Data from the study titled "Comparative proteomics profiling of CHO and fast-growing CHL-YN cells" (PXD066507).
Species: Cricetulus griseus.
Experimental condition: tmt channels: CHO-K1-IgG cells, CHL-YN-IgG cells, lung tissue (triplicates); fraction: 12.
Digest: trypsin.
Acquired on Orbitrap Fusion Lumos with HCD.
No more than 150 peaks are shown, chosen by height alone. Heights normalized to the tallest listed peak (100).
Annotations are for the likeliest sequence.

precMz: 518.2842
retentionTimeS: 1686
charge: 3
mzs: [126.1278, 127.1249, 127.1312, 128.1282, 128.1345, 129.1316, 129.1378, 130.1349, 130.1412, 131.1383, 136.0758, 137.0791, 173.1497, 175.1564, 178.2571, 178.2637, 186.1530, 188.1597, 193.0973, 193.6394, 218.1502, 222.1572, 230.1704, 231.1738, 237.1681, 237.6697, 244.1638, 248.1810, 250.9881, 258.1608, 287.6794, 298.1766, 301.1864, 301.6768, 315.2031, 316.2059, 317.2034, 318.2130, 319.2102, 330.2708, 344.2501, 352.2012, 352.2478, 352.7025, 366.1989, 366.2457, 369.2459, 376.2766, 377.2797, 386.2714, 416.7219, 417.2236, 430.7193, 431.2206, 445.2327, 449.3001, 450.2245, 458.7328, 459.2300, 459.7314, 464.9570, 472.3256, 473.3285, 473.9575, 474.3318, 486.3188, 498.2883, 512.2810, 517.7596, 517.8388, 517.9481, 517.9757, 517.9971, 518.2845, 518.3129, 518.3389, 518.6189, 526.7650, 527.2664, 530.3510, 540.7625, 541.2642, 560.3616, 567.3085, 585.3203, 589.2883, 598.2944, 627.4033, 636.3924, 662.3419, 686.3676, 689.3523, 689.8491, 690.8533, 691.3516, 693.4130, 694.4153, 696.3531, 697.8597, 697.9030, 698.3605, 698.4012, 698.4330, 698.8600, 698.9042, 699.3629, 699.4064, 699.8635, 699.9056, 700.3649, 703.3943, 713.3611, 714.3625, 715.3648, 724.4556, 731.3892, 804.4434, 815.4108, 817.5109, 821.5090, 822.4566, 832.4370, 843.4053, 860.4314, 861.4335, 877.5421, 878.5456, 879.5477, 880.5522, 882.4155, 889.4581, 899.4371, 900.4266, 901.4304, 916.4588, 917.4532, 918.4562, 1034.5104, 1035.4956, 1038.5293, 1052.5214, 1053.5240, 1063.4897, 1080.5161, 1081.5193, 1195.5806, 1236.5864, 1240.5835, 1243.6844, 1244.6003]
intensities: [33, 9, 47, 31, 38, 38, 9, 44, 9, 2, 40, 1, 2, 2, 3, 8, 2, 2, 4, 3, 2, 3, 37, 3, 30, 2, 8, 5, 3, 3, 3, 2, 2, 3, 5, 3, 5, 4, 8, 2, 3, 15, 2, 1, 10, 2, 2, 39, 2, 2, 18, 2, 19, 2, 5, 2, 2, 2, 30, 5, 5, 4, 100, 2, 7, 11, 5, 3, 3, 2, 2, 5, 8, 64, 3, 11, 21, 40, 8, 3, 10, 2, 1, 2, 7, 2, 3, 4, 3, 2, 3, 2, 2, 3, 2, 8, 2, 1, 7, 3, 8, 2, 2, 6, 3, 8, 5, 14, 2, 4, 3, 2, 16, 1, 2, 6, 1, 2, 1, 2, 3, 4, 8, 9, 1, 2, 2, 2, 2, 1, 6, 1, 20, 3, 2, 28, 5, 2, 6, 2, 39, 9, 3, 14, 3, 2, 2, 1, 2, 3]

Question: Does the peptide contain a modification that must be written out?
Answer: Yes. What should be reported: a TMT 6/10/11-plex tag on the N-terminus and a TMT 6/10/11-plex tag on K9.

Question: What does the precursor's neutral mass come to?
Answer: The calculation (m/z − 1.00728) × 3 returns 1551.831 Da.

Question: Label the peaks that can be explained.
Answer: [(376.2766, "y1 +K(tmt)"), (473.3285, "y2 +P"), (237.1681, "y2++"), (636.3924, "y3 +Y"), (693.4130, "y4 +G"), (822.4566, "y5 +E"), (1038.5293, "y7 +SE"), (386.2714, "b1 +(tmt)-R"), (193.6394, "b1++"), (258.1608, "b2++ +E"), (301.6768, "b3++ +S"), (731.3892, "b4 +E"), (366.1989, "b4++"), (860.4314, "b5 +E"), (430.7193, "b5++"), (917.4532, "b6 +G"), (459.2300, "b6++"), (1080.5161, "b7 +Y"), (540.7625, "b7++"), (589.2883, "b8++ +P"), (804.4434, "y5-H2O"), (498.2883, "b2-NH3"), (585.3203, "b3-NH3"), (714.3625, "b4-NH3"), (843.4053, "b5-NH3"), (899.4371, "b6-H2O"), (900.4266, "b6-NH3"), (450.2245, "b6-H2O++"), (1063.4897, "b7-NH3"), (703.3943, "a4"), (832.4370, "a5"), (889.4581, "a6"), (1052.5214, "a7"), (512.2810, "p-H2O+++"), (518.2845, "p+++"), (136.0758, "immonium Y"), (230.1704, "tag ion"), (126.1278, "reporter"), (127.1249, "reporter"), (127.1312, "reporter"), (128.1282, "reporter"), (128.1345, "reporter"), (129.1316, "reporter"), (129.1378, "reporter"), (130.1349, "reporter"), (130.1412, "reporter"), (131.1383, "reporter"), (137.0791, "immonium Y 13C"), (231.1738, "tag ion 13C"), (237.6697, "y2++ 13C"), (377.2797, "y1 13C"), (431.2206, "b5++ 13C"), (459.7314, "b6++ 13C"), (474.3318, "y2 13C"), (518.6189, "p+++ 13C"), (541.2642, "b7++ 13C"), (694.4153, "y4 13C"), (715.3648, "b4-NH3 13C"), (861.4335, "b5 13C"), (901.4304, "b6-NH3 13C"), (918.4562, "b6 13C"), (1053.5240, "a7 13C"), (1081.5193, "b7 13C")]

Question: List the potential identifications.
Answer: (tmt)-RESEEGYPK(tmt)
Match confidence: 0.99
Other possibilities: n/a

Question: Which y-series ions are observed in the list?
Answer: y1, y2, y3, y4, y5 and y7.